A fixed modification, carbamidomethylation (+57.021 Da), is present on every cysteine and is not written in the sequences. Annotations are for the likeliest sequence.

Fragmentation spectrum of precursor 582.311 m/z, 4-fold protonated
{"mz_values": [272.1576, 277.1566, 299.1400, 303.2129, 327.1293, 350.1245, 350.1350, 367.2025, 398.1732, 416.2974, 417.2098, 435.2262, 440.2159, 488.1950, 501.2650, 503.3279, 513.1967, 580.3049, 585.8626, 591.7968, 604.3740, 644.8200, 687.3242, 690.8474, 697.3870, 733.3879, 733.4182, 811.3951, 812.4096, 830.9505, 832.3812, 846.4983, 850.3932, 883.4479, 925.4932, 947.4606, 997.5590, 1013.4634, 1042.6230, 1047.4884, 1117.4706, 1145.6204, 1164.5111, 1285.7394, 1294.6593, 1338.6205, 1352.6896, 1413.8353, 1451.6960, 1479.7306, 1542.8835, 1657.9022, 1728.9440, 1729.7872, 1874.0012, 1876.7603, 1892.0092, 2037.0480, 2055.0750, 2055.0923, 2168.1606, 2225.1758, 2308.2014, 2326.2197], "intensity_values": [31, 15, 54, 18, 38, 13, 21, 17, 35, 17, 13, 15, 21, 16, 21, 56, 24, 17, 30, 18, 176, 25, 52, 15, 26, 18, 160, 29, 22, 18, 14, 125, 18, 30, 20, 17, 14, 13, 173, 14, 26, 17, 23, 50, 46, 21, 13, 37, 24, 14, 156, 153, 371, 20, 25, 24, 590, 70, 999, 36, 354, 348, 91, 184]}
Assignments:
ion	m/z
b3	272.16
y2	303.21
internal YAD	350.14
internal YYA	398.17
y3	416.30
b4-H2O	417.21
b4	435.23
internal IYY	440.22
internal DEKD	488.20
internal EKDK	501.27
y4	503.33
internal YYAD	513.20
y10 2+	585.86
y5	604.37
y6	733.42
y7	846.50
b17-NH3 2+	947.46
y9	1042.62
y11	1285.74
y12	1413.84
y13	1542.88
y14	1657.90
y15	1728.94
y16-H2O	1874.00
y16	1892.01
y17-H2O	2037.05
y17	2055.08
y18	2168.16
y19	2225.18
prec	2326.22
Interpretation: TGIYYADEKDKPVIETSLKR
Reliability: firm
Modifications: none; Molecular formula: C104H168N26O34; Monoisotopic mass: 2325.2216 Da; Explained intensity: 83%; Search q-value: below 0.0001; Source protein: Multifunctional fusion protein (msrB, B2UQK3); Protein's organism: Akkermansia muciniphila; Measured neutral mass: 2325.215 Da; Stretches of unproven order: P12-V13, K19-R20

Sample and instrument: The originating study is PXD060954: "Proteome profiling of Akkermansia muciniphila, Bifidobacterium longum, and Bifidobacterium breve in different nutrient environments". Organism: Akkermansia muciniphila ATCC BAA-835. The sample: strain: ATCC BAA-835; treatment: monoculture; medium: BHI base medium; material: cell pellet; time: 24 h. Digestion was done with trypsin. The instrument was timsTOF Pro.